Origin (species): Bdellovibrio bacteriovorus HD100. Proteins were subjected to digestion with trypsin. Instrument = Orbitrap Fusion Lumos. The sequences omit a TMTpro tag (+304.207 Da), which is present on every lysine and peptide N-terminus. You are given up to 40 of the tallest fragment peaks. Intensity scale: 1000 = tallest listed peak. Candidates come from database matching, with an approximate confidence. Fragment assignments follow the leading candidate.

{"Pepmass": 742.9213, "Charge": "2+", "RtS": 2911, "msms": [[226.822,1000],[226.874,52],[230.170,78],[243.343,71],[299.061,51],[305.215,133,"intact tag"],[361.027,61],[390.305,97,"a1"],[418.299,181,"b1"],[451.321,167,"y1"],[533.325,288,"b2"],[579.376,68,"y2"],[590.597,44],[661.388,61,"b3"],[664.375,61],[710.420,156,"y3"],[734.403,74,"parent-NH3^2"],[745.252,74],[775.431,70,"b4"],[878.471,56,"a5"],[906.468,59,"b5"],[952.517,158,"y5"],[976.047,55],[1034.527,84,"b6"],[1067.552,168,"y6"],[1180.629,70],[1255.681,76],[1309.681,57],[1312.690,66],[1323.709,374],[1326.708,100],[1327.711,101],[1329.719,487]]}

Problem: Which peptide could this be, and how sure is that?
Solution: IDQNMQK (confident)

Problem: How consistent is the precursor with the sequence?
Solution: The m/z calculates to 742.9230, so the error is -2.3 ppm.

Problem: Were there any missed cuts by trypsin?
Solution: No missed sites.

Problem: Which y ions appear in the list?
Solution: y1, y2, y3, y5 and y6.